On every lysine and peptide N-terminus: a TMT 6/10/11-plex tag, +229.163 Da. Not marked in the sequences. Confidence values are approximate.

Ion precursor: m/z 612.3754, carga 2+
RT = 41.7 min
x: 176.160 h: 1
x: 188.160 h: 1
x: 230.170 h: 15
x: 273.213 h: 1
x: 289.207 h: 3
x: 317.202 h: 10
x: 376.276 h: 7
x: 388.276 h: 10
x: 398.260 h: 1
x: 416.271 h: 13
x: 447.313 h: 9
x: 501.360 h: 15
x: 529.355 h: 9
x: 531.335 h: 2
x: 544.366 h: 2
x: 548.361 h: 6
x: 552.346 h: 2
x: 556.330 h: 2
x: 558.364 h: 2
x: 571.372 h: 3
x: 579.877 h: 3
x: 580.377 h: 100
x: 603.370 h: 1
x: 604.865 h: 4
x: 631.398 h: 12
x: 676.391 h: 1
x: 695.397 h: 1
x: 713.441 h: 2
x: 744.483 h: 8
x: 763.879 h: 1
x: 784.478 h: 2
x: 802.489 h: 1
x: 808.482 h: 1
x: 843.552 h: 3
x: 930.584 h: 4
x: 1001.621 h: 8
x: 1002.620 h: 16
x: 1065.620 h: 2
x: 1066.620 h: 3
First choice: SVIM(+15.99)TAK 75%; SVLM(+15.99)TAK 20%
The sequence fits with Ile and with Leu.
Neutral mass: 1222.736 Da
Fragment ions for the first candidate: 230.170 -> whole tag, 289.207 -> a1, 317.202 -> b1, 376.276 -> y1, 388.276 -> a2, 398.260 -> b2-H2O, 416.271 -> b2, 447.313 -> y2, 501.360 -> a3, 529.355 -> b3, 531.335 -> y3-NH3, 548.361 -> y3, 580.377 -> precursor-CH4SO²⁺, 603.370 -> precursor-H2O²⁺, 631.398 -> y4-CH4SO, 676.391 -> b4, 695.397 -> y4, 713.441 -> b5-CH4SO, 744.483 -> y5-CH4SO, 784.478 -> b6-CH4SO, 808.482 -> y5, 843.552 -> y6-CH4SO

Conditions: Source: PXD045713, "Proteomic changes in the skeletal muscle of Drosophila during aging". Sample: Drosophila melanogaster. Sample conditions: run type: fraction series; strain: w1118; material: thorax (skeletal muscle), male; mixed conditions: age 1 week and 8 weeks; fraction: 7. The digestion used trypsin. The spectra come from Orbitrap Fusion, and fragmentation was by HCD.